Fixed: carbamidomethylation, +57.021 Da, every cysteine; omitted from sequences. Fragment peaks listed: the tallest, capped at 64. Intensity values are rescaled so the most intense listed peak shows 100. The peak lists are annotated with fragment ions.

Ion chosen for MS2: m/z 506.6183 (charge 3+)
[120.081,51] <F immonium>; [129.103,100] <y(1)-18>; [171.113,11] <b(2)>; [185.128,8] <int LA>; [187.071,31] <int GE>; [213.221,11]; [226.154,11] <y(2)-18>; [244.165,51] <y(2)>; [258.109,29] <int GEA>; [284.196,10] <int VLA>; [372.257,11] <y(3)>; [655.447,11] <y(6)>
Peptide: IGEAMDFVLAVKPK (very likely)
Modifications: none
Elemental formula: C70H116N16O19S
Calculated mass: 1516.8323 Da
Precursor error: +0.5 ppm
Share of listed intensity explained: 97%
Bond coverage: 4 of 13

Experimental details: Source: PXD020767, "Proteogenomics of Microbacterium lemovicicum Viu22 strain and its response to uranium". Sample origin: Microbacterium sp. LEw-1055. Sample conditions: strain: Viu22. Proteins were cut into peptides with trypsin. The mass spectrometer used for acquisition was Q Exactive HF.